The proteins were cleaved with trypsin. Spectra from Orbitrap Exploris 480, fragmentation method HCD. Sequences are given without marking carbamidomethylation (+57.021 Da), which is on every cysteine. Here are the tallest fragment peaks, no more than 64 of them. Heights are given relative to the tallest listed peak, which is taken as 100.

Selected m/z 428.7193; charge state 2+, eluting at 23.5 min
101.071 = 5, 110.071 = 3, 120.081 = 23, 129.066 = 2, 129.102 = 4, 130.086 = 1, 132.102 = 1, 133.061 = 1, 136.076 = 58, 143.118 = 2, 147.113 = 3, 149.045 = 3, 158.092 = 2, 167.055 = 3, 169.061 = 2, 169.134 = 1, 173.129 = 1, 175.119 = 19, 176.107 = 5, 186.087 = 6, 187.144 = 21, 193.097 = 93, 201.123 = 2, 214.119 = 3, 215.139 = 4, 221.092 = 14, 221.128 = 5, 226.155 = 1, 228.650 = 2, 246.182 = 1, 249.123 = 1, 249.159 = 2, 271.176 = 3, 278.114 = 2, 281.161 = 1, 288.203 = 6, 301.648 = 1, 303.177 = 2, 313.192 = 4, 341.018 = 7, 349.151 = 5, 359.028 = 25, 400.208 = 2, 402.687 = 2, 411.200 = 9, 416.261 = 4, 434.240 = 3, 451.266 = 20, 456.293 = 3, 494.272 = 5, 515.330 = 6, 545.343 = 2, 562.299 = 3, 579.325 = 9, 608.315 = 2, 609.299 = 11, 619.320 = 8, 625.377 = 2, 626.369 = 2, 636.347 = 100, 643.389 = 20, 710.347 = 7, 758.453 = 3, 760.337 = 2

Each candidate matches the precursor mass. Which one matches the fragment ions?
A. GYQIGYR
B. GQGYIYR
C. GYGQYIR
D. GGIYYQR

The answer is C, GYGQYIR.

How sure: confident
Assigned peaks: imm(Q) 101.071, imm(Y) 136.076, y1-17 158.092, y1 175.119, int. GQ 186.087, a2 193.097, b2 221.092, y2-17 271.176, b3 278.114, y2 288.203, int. YGQ 349.151, y6^2 400.208, y3-17 434.240, y3 451.266, y4-17 562.299, y4 579.325, y5-17 619.320, y5 636.347